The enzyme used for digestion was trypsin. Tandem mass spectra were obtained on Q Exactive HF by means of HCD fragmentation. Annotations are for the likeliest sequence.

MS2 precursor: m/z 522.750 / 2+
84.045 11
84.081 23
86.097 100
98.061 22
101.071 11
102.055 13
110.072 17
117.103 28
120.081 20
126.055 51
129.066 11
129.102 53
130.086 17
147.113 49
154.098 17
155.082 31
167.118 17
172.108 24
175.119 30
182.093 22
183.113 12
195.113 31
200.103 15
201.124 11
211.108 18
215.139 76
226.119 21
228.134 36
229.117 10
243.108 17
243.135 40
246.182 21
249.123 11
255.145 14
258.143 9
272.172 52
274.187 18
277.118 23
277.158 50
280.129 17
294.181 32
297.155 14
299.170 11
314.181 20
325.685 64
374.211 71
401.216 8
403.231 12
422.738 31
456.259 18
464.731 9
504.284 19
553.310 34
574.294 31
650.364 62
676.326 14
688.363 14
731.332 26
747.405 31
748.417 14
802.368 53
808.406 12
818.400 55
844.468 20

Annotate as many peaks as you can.
y1 at 175.119; y2 at 272.172; y3 at 401.216; y7 at 731.332; y8 at 802.368; b2 at 243.135; y2-NH3 at 255.145; a2 at 215.139; E-H2O immonium at 84.045; L/I immonium at 86.097; E immonium at 102.055

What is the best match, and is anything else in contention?
LEAGGSEEPR
Confidence in the match: confident, 99%

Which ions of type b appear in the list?
b2.

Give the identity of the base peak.
That's L/I immonium at m/z 86.097, in other words the immonium ion of leucine or isoleucine.

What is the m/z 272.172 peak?
m/z 272.172 represents y2, namely the last 2 residues (PR), charge 1+.